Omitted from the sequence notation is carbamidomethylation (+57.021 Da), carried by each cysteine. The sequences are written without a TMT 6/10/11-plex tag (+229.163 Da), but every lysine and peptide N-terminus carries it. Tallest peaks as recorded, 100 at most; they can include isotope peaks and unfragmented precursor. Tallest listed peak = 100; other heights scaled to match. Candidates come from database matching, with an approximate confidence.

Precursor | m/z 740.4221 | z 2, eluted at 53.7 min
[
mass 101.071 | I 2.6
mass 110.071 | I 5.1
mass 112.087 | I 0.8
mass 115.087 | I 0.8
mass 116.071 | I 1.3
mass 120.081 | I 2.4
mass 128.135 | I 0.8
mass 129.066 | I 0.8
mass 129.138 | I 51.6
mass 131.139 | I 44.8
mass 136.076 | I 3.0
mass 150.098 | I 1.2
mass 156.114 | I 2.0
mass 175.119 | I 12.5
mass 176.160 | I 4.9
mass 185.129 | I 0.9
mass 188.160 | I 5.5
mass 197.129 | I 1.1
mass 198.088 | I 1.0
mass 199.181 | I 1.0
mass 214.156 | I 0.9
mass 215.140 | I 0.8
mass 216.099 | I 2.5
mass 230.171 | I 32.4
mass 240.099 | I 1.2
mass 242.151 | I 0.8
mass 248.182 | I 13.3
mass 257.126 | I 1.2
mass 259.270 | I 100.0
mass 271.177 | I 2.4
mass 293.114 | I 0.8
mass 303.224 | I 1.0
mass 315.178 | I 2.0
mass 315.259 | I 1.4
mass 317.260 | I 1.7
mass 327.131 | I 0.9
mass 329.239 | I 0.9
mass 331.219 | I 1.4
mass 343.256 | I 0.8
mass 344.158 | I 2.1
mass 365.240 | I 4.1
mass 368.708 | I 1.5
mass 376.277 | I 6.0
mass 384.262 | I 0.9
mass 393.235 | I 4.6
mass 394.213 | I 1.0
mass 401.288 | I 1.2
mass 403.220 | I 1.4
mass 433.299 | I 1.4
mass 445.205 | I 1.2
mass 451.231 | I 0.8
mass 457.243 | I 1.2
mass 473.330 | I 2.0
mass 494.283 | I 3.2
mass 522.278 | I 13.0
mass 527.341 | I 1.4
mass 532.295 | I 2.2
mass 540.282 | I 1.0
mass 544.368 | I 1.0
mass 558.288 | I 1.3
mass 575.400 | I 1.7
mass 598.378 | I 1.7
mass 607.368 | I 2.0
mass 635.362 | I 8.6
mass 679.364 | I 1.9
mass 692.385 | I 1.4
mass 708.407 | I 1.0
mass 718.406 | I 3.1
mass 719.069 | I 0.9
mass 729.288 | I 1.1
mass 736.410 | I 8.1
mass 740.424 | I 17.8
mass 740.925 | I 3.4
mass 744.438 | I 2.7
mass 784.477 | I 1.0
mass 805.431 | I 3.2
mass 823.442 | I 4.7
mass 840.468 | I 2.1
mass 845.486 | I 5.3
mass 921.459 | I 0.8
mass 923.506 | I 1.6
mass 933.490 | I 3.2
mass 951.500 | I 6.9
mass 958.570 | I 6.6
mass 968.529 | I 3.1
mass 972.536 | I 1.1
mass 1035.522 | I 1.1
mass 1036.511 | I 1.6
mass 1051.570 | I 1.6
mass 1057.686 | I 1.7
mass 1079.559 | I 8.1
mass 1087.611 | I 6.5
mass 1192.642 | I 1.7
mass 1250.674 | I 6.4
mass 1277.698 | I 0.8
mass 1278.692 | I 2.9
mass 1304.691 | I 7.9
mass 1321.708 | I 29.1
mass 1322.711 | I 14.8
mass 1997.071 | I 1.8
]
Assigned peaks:
* 175.119 = y1 +R
* 401.288 = y3 +LI
* 744.438 = y6 +SQQ
* 845.486 = y7 +T
* 958.570 = y8 +I
* 1087.611 = y9 +E
* 393.235 = b1 +Y
* 522.278 = b2 +E
* 635.362 = b3 +I
* 736.410 = b4 +T
* 823.442 = b5 +S
* 951.500 = b6 +Q
* 1079.559 = b7 +Q
* 1192.642 = b8 +L
* 271.177 = y2-NH3
* 384.262 = y3-NH3
* 718.406 = b4-H2O
* 805.431 = b5-H2O
* 933.490 = b6-H2O
* 365.240 = a1
* 494.283 = a2
* 607.368 = a3
* 923.506 = a6
* 1051.570 = a7
* 740.424 = precursor 2+
* 344.158 = int SQQ
* 445.205 = int TSQQ
* 457.243 = int SQQL
* 101.071 = Q immonium
* 112.087 = R-NH3 immonium
* 136.076 = Y immonium
* 230.171 = tag ion
* 128.135 = reporter
* 129.138 = reporter
* 131.139 = reporter
* 740.925 = precursor 2+ M+1
Interpretation: YEITSQQLIR (secure)
Modified residues: only the fixed ones
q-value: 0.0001
Taxon: Bacillus subtilis
Observed mass: 1478.830 Da
Order not fixed by the main ion series: none

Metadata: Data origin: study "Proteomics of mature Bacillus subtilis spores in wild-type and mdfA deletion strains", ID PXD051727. Origin (species): Bacillus subtilis PY79. Recorded for this sample: strain: PY79; material: mature spores; extract: high pH reversed-phase peptide fraction; fraction: 4. Digestion was done with trypsin. What were the spectra measured on? Orbitrap Fusion.